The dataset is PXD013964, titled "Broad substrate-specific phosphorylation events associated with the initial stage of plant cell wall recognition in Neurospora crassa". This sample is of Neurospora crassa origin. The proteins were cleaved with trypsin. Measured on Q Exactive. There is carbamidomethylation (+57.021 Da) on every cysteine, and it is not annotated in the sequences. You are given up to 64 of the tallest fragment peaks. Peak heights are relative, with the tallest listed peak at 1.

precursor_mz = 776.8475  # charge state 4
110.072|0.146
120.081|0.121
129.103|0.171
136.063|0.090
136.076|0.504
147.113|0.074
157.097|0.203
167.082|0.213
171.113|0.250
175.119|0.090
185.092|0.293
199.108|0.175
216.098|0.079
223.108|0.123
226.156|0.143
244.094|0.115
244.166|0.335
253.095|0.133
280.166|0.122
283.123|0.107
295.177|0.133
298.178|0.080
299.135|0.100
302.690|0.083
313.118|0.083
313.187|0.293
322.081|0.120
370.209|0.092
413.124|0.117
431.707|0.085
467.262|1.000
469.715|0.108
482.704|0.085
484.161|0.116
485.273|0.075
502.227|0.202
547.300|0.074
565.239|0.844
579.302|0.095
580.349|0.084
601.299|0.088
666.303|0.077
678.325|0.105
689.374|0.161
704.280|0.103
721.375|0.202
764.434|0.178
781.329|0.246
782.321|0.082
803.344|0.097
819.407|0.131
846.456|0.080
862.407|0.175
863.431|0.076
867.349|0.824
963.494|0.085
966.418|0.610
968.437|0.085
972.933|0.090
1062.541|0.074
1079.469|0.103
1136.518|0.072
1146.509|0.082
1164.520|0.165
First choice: YSDTREDVPTPSLACHDPSNPSIPGS[Phospho]PK
Probability correct: 0.90
Lower-ranked matches: none in contention
PTMs: phosphorylation on S26
Chemical formula: C128H199N36O50PS
Calculated monoisotopic mass: 3103.3594 Da
Intensity explained: 75%
Bonds covered: 9 of 27
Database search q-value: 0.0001
Observed mass: 3103.361 Da
Residues the ladder does not order: Y1-D7, P9-T10, P11-D17, P18-N20, P21-S22, P24-S26
Peak identities: 147.113 (y1), 244.166 (y2), 565.239 (y5), 283.123 (y5^2), 678.325 (y6), 862.407 (y8), 431.707 (y8^2), 867.349 (b7), 966.418 (b8), 1164.520 (b10), 972.933 (b17^2), 129.103 (y1-H2O), 226.156 (y2-H2O), 313.187 (y3-H3PO4), 157.097 (y3-H3PO4^2), 370.209 (y4-H3PO4), 467.262 (y5-H3PO4), 580.349 (y6-H3PO4), 764.434 (y8-H3PO4), 1146.509 (b10-H2O), 223.108 (a2), 1136.518 (a10), 167.082 (internal-PS-H2O), 171.113 (internal-PT-CO), 185.092 (internal-PS), 199.108 (internal-PT), 253.095 (internal-HD), 280.166 (internal-VPT-H2O), 298.178 (internal-VPT), 299.135 (internal-PSN), 322.081 (internal-PGS[Phospho]), 413.124 (internal-CHD), 484.161 (internal-ACHD), 502.227 (internal-DTRE), 666.303 (internal-PSLACH), 110.072 (immonium H), 136.076 (immonium Y)